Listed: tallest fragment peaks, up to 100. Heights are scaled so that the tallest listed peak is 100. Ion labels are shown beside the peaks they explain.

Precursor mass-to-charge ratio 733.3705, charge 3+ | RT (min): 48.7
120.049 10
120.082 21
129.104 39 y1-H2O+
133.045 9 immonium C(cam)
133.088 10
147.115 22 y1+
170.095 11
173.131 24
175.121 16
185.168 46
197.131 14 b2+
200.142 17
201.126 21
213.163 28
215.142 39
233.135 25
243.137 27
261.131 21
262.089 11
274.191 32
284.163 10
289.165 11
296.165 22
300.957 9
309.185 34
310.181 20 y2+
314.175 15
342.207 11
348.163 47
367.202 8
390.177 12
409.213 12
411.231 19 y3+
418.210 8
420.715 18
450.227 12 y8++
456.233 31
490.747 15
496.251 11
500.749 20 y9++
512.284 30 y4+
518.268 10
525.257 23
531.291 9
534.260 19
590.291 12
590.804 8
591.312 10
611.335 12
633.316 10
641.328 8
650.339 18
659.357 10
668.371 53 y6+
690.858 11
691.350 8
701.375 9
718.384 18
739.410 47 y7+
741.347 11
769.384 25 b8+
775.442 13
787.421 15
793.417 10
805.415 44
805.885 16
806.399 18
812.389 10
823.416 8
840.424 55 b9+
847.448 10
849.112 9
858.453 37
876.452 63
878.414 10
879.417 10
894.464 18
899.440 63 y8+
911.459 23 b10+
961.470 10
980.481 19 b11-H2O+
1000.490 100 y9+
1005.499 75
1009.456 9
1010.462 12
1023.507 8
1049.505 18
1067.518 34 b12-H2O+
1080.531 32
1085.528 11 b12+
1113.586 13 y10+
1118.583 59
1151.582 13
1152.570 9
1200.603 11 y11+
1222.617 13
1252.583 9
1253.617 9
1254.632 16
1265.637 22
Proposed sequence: VPEGLDSAAASSITC[+57.0215]AGVTTYK
Chance of being right: 99%
Alternative assignments: n/a
Formula: C93H152N24O35S; Monoisotopic mass: 2197.0573 Da; Precursor mass error: +14.7 ppm; Intensity explained: 31%; Cleavages seen: 14 of 21; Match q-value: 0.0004; Observed mass: 2197.090 Da; Order not shown by the fragments: V1-P2, E3-A8, G17-V18

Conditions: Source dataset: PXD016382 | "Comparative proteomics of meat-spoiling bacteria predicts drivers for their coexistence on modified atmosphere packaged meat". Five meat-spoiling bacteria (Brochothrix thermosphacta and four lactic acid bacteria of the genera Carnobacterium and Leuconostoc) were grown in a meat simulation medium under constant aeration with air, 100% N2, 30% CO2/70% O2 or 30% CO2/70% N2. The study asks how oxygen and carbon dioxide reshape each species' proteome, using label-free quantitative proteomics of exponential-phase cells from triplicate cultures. Conditions of this sample: material: bacterial cells; medium: meat simulation medium; time: exponential growth phase. Cleavage enzyme: trypsin. Mass spectrometer: Q Exactive HF-X. Fragmentation method: HCD.